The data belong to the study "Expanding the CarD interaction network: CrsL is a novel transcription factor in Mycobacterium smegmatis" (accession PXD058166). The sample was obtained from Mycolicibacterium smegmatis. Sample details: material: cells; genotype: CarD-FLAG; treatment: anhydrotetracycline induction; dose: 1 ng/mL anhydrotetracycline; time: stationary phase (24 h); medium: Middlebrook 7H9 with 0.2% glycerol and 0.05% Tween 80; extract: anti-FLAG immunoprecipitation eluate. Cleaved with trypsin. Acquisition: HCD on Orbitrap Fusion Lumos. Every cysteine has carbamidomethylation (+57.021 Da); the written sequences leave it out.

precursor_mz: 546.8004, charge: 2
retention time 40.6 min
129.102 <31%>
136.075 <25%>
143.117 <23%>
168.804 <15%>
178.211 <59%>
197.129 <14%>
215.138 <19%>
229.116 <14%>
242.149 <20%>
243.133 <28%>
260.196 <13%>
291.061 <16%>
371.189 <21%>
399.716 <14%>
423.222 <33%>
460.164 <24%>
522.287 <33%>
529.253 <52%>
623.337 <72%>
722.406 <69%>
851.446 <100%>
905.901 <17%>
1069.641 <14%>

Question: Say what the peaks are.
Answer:
m/z 129.102: y1-H2O
m/z 215.138: IE-CO internal
m/z 229.116: EV internal
m/z 242.149: b3
m/z 243.133: IE internal
m/z 371.189: b4
m/z 423.222: y3
m/z 522.287: y4
m/z 623.337: y5
m/z 722.406: y6
m/z 851.446: y7

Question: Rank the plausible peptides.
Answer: AGIEVTVFEK, 0.99

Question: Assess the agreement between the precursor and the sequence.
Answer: Taking 546.8004 as the calculated m/z, the error equals 0.0 ppm.

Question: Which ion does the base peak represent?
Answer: The peak at m/z 851.446 is y7: the last 7 residues (EVTVFEK), charge 1+.

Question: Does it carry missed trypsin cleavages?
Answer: No.

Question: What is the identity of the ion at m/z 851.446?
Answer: m/z 851.446 is labelled y7, which refers to the last 7 residues (EVTVFEK), charge 1+.